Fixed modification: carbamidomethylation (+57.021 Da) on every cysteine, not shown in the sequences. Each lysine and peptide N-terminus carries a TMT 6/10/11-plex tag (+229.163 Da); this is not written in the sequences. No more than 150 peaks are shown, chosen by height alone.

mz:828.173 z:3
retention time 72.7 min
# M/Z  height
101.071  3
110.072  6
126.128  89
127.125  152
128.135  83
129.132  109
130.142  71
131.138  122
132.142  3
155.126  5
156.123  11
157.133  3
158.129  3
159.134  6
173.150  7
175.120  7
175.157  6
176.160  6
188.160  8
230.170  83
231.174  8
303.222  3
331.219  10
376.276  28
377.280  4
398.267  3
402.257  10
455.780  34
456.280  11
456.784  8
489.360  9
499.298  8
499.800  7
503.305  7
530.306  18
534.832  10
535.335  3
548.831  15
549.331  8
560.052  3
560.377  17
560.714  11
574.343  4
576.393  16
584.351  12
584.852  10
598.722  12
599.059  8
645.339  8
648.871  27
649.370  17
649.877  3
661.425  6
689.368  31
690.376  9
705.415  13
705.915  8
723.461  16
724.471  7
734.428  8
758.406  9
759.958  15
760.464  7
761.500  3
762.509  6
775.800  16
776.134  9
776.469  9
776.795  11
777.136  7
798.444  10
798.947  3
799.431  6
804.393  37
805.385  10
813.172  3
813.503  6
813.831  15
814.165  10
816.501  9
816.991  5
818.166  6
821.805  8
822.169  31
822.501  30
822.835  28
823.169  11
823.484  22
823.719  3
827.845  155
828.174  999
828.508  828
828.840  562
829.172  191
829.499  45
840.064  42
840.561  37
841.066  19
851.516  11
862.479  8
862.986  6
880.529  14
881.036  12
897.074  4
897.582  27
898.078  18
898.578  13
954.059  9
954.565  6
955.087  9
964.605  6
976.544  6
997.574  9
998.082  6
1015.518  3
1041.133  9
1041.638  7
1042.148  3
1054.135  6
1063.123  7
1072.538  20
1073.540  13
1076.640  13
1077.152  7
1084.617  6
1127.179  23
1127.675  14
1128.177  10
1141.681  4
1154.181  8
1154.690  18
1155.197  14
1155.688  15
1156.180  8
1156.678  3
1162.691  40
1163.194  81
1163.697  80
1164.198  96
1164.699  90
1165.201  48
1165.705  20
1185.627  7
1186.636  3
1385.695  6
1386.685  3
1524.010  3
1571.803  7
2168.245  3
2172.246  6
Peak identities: y1 = 376.276, y2 = 489.360, y3 = 576.393, y4 = 723.461, y5 = 851.516, y6 = 964.605, y7++ = 661.425, y8++ = 840.064, y9++ = 897.582, y10++ = 955.087, y12++ = 1041.133, y13++ = 1076.640, b1 = 331.219, b2 = 402.257, b3 = 503.305, b4 = 574.343, b5 = 689.368, b6 = 804.393, b8++ = 759.958, b9++ = 816.501, b10++ = 880.529, b11++ = 954.059, b12++ = 997.574, b13++ = 1054.135, a1 = 303.222, precursor-H2O+++ = 822.169, precursor+++ = 828.174, Q immonium = 101.071, whole tag = 230.170, reporter ion = 126.128, reporter ion = 127.125, reporter ion = 128.135, reporter ion = 129.132, reporter ion = 130.142, reporter ion = 131.138, reporter ion 13C = 132.142, whole tag 13C = 231.174, y1 13C = 377.280, b5 13C = 690.376, y4 13C = 724.471, b8++ 13C = 760.464, precursor-H2O+++ 13C = 822.501, precursor-H2O+++ 13C2 = 822.835, precursor-H2O+++ 13C3 = 823.169, precursor+++ 13C = 828.508, precursor+++ 13C2 = 828.840, precursor+++ 13C3 = 829.172, y8++ 13C = 840.561, y8++ 13C2 = 841.066, b10++ 13C = 881.036, y9++ 13C = 898.078, y9++ 13C2 = 898.578, b11++ 13C = 954.565, b12++ 13C = 998.082, y12++ 13C = 1041.638, y12++ 13C2 = 1042.148
Peptide call: TATADDKKLQFSLK
Match confidence: confident
Competing matches: none in contention
Chemical formula: C101[13C]16H196N22[15N]4O31
Species: Mus musculus
Observed mass: 2481.497 Da

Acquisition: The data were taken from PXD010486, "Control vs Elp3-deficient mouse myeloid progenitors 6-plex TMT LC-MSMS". Sample from Mus musculus. Conditions of this sample: material: bone marrow myeloid progenitor cells (Lineage- Sca1- Kit+); genotypes mixed: control (Elp3 floxed) and Elp3-deficient (Elp3 floxed vav-iCre), 3 each. Enzyme: trypsin. MS used: Q Exactive.